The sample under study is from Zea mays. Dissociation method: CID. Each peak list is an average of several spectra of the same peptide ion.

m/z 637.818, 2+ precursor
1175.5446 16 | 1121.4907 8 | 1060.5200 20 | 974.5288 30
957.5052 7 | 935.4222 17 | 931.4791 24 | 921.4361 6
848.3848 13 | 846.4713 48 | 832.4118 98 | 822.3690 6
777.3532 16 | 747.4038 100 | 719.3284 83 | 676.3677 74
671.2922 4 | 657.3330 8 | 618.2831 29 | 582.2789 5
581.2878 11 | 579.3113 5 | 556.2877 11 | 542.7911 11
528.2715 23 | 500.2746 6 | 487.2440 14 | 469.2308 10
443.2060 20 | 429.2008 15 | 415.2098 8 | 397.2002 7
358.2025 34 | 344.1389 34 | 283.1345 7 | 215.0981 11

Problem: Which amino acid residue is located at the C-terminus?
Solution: It is lysine (K).

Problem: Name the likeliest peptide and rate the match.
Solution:
- VDEVLTMEPNK | 99%

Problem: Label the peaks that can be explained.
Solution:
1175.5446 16 [y10] | 1121.4907 8 [?] | 1060.5200 20 [y9] | 974.5288 30 [?]
957.5052 7 [?] | 935.4222 17 [?] | 931.4791 24 [y8] | 921.4361 6 [?]
848.3848 13 [?] | 846.4713 48 [?] | 832.4118 98 [y7] | 822.3690 6 [?]
777.3532 16 [?] | 747.4038 100 [?] | 719.3284 83 [y6] | 676.3677 74 [?]
671.2922 4 [?] | 657.3330 8 [b6] | 618.2831 29 [y5] | 582.2789 5 [?]
581.2878 11 [?] | 579.3113 5 [?] | 556.2877 11 [b5] | 542.7911 11 [?]
528.2715 23 [?] | 500.2746 6 [?] | 487.2440 14 [y4] | 469.2308 10 [y4-H2O]
443.2060 20 [b4] | 429.2008 15 [?] | 415.2098 8 [a4] | 397.2002 7 [?]
358.2025 34 [y3] | 344.1389 34 [b3] | 283.1345 7 [?] | 215.0981 11 [b2]

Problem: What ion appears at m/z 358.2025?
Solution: m/z 358.2025, ion y3, the last 3 residues (PNK), charge 1+.

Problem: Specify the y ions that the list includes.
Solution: y3, y4, y5, y6, y7, y8, y9 and y10.

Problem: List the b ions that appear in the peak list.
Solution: b2, b3, b4, b5 and b6.